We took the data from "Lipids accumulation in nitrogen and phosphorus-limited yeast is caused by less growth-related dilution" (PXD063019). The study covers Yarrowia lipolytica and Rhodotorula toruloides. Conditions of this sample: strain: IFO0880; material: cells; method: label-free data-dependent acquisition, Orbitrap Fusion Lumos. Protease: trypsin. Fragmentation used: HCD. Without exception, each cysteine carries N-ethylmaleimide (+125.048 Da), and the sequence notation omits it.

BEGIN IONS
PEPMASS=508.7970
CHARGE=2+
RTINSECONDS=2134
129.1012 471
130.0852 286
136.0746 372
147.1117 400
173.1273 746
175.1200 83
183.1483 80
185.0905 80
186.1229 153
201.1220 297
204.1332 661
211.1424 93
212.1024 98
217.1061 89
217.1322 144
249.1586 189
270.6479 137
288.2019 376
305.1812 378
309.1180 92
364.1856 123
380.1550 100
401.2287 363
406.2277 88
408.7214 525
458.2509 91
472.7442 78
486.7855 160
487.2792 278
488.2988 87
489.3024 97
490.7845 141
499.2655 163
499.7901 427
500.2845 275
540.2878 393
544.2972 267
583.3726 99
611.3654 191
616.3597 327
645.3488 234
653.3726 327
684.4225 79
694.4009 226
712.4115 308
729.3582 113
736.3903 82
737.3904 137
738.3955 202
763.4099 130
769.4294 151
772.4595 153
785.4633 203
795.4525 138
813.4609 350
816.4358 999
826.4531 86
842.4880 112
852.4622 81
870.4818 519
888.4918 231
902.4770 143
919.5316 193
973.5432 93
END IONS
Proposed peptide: PFRPLTTGK
Reliability: 99%
PTMs: none; Formula: C47H77N13O12; Calculated mass: 1015.5815 Da; Bond coverage: 7 of 8; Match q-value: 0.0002; Observed mass: 1015.579 Da; Peptide ends: one end was not made by the enzyme; Order not fixed by the main ion series: P4-L5
Assignments:
ion	m/z
y1	147.1117
y2	204.1332
y3	305.1812
y4	406.2277
y6	616.3597
y7	772.4595
y8	919.5316
b3	401.2287
b5	611.3654
b6	712.4115
b7	813.4609
b8	870.4818
y1-18	129.1012
y1-17	130.0852
y2-18	186.1229
b6-18	694.4009
b7-18	795.4525
b8-18	852.4622
a2	217.1322
a5	583.3726
a7	785.4633
a8	842.4880
prec-18^2	499.7901
prec-17^2	500.2845